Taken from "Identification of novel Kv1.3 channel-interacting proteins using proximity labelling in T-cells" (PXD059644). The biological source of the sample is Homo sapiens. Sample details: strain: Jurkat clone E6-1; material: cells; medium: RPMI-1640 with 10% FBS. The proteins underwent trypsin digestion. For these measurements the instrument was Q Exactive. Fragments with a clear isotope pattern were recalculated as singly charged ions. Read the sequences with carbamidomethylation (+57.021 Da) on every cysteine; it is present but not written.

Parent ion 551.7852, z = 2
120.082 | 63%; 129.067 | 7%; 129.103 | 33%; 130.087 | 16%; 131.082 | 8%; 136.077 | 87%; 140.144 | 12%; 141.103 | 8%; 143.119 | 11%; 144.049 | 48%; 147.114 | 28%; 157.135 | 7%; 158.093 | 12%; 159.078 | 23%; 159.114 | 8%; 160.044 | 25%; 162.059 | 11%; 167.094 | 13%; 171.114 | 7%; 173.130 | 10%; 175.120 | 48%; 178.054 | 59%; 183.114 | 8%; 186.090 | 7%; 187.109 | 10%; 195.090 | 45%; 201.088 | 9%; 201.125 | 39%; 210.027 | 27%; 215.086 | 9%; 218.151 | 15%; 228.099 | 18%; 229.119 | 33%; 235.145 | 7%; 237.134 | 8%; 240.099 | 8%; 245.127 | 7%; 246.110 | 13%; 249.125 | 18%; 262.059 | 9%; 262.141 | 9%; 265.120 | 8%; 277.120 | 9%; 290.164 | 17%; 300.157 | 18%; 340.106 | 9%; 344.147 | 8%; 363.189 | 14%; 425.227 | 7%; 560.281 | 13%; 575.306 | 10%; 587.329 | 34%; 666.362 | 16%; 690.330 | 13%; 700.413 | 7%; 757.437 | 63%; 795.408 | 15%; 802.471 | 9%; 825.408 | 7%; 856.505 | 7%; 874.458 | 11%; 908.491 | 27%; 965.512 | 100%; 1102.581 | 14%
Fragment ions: y1 = 175.120 | y5 = 666.362 | y6 = 795.408 | y7 = 908.491 | y8 = 965.512 | b2 = 195.090 | y1-NH3 = 158.093 | y2-NH3 = 245.127 | b3-H2O = 290.164 | a2 = 167.094 | int. GLE = 300.157 | Y immonium = 136.077
Hits:
1) HGLEQYLSR [99%]
Mods: none
Formula: C48H75N15O15
Calculated mass: 1101.5567 Da
Precursor mass error: -0.8 ppm
Matched intensity: 32%
Backbone bonds with an ion: 5 of 8
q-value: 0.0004
Protein's organism: Homo sapiens
Observed mass: 1101.556 Da